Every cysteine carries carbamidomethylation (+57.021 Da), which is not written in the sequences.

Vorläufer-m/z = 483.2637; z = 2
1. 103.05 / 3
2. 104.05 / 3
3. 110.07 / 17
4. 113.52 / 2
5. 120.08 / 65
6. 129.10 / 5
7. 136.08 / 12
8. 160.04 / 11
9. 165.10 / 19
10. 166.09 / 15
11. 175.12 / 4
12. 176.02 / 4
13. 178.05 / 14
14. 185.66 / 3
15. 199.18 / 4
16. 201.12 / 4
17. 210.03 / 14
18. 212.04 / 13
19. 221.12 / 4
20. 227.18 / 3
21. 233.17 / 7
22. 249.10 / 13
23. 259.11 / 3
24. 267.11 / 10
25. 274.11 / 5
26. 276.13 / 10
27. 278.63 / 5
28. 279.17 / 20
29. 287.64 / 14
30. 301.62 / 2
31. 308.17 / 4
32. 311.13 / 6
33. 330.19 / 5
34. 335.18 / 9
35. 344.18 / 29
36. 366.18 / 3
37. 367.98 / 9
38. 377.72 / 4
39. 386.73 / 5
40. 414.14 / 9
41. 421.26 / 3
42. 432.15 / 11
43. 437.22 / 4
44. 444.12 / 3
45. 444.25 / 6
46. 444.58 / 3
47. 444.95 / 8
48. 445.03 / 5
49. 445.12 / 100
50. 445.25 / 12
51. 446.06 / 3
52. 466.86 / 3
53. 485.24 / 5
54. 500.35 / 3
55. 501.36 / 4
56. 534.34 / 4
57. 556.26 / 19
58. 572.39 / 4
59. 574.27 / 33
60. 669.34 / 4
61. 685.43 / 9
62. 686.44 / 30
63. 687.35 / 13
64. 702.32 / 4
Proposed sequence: EHVAHLLF, very high
Formula: C46H68N12O11 | Precursor mass error: -0.2 ppm | Share of listed intensity explained: 41% | Cleavages seen: 6 of 7 | Order not shown by the fragments: E1-H2
Peak annotations: y1 +F (166.09), y2 +L (279.17), b2 +EH (267.11), b3 +V (366.18), b4 +A (437.22), b5 +H (574.27), b5^2+ (287.64), b6 +L (687.35), b6^2+ (344.18), b2-H2O (249.10), b5-H2O (556.26), b5-H2O^2+ (278.63), b6-H2O (669.34), b6-H2O^2+ (335.18), int HVA (308.17), int VAHL (421.26), Imm-H (110.07), Imm-F (120.08)

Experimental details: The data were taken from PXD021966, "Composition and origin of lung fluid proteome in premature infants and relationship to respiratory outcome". The origin of the sample is Homo sapiens. Sample conditions: material: tracheal aspirate; clinical group: intubated premature infant with lung injury. Protein digestion was performed with trypsin. The peptide ions were fragmented by HCD; the mass spectrometer was Q Exactive.